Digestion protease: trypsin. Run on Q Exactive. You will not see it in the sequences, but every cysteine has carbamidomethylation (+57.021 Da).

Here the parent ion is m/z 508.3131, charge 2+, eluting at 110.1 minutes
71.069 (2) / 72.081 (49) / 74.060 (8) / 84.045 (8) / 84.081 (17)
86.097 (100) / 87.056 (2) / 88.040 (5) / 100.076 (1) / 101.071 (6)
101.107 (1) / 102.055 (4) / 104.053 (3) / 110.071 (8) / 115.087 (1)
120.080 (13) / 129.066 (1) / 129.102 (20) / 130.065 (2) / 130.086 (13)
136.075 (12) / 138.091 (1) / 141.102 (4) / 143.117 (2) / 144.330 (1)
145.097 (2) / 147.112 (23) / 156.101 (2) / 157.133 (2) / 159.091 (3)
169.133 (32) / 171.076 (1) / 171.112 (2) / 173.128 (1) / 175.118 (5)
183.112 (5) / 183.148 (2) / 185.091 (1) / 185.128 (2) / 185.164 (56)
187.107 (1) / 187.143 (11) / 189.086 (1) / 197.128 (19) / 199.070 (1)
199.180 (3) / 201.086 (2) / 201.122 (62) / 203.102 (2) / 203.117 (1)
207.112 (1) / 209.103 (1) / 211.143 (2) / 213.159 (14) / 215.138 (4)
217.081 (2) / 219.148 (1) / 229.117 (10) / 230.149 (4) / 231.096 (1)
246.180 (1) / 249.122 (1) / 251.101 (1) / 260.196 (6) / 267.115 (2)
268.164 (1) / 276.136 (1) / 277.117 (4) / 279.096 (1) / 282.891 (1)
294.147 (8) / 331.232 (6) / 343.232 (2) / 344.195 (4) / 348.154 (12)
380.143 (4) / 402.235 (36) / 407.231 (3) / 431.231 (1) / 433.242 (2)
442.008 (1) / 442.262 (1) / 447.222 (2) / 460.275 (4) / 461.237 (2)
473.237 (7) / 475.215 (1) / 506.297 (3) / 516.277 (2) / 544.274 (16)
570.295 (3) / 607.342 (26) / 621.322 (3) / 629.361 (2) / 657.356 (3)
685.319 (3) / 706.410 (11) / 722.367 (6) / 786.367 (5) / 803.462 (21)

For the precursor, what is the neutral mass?
By the relation M = (m/z − 1.00728) × 2, M is 1014.612 Da.

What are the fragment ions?
147.112 y1+ +K, 260.196 y2+ +I, 331.232 y3+ +A, 460.275 y4+ +E, 607.342 y5+ +F, 706.410 y6+ +V, 803.462 y7+ +P, 402.235 y7++, 213.159 b2+ +VL, 129.102 y1-H2O+, 130.086 y1-NH3+, 442.262 y4-H2O+, 185.164 a2+, 157.133 int(AI-CO), 169.133 int(PV-CO), 183.148 int(LP-CO), 185.128 int(AI), 197.128 int(PV), 201.086 int(EA), 211.143 int(LP), 249.122 int(FE-CO), 277.117 int(FE), 344.195 int(PVF), 348.154 int(FEA), 447.222 int(VFEA), 461.237 int(FEAI), 473.237 int(PVFE), 544.274 int(PVFEA), 657.356 int(PVFEAI), 72.081 immonium V, 84.045 immonium E-H2O, 84.081 immonium K-NH3, 86.097 immonium L/I, 101.107 immonium K, 102.055 immonium E, 120.080 immonium F

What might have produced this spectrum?
VLPVFEAIK
Est. probability: 0.99
Competing matches: nothing close